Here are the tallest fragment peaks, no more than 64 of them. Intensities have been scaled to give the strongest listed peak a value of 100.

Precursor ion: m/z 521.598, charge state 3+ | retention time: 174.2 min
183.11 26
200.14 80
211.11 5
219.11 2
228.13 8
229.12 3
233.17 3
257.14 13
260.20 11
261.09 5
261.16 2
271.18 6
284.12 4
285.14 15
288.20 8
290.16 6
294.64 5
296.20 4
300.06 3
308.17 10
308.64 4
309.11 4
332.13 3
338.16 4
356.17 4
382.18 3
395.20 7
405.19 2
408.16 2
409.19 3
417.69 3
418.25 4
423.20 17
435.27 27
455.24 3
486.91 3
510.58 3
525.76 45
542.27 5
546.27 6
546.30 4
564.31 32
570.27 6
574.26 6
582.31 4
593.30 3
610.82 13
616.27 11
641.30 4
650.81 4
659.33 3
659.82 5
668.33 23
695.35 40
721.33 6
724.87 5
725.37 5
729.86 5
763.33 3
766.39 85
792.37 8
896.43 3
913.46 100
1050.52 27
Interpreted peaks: 288.20 = y2 +LR, 435.27 = y3 +F, 564.31 = y4 +E, 695.35 = y5 +M, 766.39 = y6 +A, 913.46 = y7 +F, 1050.52 = y8 +H, 525.76 = y8++, 582.31 = y9++ +I, 610.82 = y10++ +G, 668.33 = y11++ +D, 724.87 = y12++ +L, 228.13 = b2 +NL, 271.18 = y2-NH3, 418.25 = y3-NH3, 546.30 = y4-H2O, 896.43 = y7-NH3, 659.33 = y11-H2O++, 659.82 = y11-NH3++, 211.11 = b2-NH3, 382.18 = b4-H2O, 200.14 = a2, 219.11 = internal-FA, 229.12 = internal-LD, 233.17 = internal-FL-CO, 257.14 = internal-HF-CO, 261.09 = internal-ME, 261.16 = internal-FL, 285.14 = internal-HF, 308.17 = internal-GIH, 332.13 = internal-AME, 356.17 = internal-HFA, 408.16 = internal-MEF, 423.20 = internal-DGIH, 455.24 = internal-GIHF, 725.37 = y12++ isotope
Peptide candidates:
1) NLDGIHFAMEFLR | almost certain
Modified residues: none | Chemical formula: C71H107N19O19S | Share of listed intensity explained: 79% | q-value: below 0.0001 | Observed mass: 1561.772 Da | Order not shown by the fragments: L12-R13

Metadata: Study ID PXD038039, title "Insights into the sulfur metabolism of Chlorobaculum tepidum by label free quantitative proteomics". Organism(s): Chlorobaculum tepidum TLS. Experimental condition: material: whole cell lysate; time: 40 hours post incubation. Protein cleavage by trypsin. Precursors were fragmented using HCD.